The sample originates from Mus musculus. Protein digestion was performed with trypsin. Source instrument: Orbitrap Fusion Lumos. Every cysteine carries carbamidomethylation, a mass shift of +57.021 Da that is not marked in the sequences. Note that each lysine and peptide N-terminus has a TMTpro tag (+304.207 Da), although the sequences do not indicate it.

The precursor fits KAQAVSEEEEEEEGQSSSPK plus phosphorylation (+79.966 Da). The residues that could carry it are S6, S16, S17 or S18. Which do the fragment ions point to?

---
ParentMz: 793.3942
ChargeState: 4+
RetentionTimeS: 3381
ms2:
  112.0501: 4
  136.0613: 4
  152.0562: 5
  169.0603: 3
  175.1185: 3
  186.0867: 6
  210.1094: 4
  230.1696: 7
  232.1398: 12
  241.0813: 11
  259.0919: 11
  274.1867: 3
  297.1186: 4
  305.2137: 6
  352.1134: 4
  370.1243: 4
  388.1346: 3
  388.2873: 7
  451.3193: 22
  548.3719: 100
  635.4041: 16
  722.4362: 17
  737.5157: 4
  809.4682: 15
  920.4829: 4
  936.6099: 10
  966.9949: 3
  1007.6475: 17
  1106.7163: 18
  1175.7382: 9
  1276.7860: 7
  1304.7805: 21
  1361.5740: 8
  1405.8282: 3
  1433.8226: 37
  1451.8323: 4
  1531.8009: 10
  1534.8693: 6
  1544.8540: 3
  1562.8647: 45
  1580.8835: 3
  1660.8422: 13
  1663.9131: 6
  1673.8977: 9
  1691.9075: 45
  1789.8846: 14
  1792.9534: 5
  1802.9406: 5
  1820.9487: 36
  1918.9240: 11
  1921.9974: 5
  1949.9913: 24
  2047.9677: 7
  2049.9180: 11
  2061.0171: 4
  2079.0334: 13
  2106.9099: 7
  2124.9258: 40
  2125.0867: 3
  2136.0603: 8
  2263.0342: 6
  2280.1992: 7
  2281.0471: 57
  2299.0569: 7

Assigned site S6: KAQAVS(ph)EEEEEEEGQSSSPK. A fit to y5 at 809.4682, b9 at 1660.8422 and b10 at 1789.8846 is obtained with S6 and not with S16. On the basis of y4 at 722.4362, y5 at 809.4682 and b10 at 1789.8846, the site that fits is S6, not S17. ion(s): y3 at 635.4041, y4 at 722.4362 and y5 at 809.4682 | fits: S6 | does not fit: S18.

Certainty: very strong
Annotated peaks: internal GQ 186.0867; internal EE-H2O 241.0813; internal EE 259.0919; tag ion 305.2137; internal EEE-H2O 370.1243; internal EEE 388.1346; y1 451.3193; y2 548.3719; y3 635.4041; y4 722.4362; b1 737.5157; y5 809.4682; b3 936.6099; b4 1007.6475; b5 1106.7163; b6-H3PO4 1175.7382; b7-H3PO4 1304.7805; b8-H3PO4 1433.8226; b8 1531.8009; b9-H3PO4 1562.8647; b9 1660.8422; b10-H3PO4 1691.9075; b10 1789.8846; b11-H3PO4 1820.9487; b11 1918.9240; b12-H3PO4 1949.9913; b12 2047.9677; b13-H3PO4 2079.0334; b14-H3PO4 2136.0603